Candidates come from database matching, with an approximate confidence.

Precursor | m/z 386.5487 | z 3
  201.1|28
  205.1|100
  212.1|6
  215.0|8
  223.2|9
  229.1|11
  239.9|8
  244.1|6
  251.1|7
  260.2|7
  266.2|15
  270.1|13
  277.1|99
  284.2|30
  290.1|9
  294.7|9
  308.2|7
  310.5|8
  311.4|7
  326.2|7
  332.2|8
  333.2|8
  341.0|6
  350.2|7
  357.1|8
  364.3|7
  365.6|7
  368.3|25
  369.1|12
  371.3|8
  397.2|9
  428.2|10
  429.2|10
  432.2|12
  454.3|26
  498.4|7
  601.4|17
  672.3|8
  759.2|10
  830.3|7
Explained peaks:
277.1 y8+++
284.2 y2+
201.1 y5+++
454.3 y4+
601.4 y5+
266.2 y2-H2O+
270.1 b6-H2O++
397.2 y3+
371.3 y7-H2O++ or a4+
672.3 y6+
830.3 y8+
Shortlist:
- VVEASAFGIHK [0.99]
Modified residues: none
Monoisotopic mass: 1156.6241 Da
Mass error: +0.2 ppm
Share of listed intensity explained: 43%
Protein match: Vascular endothelial growth factor receptor 3 (FLT4, P35916)
Position in protein: 859-869
Order not fixed by the main ion series: V1-E3, A4-S5, H10-K11

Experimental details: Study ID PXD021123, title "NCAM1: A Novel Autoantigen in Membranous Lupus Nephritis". Species sampled: Homo sapiens. Protease used: trypsin. The mass spectrometer was Orbitrap Fusion Lumos. Fragment tolerance: 0.5 m/z.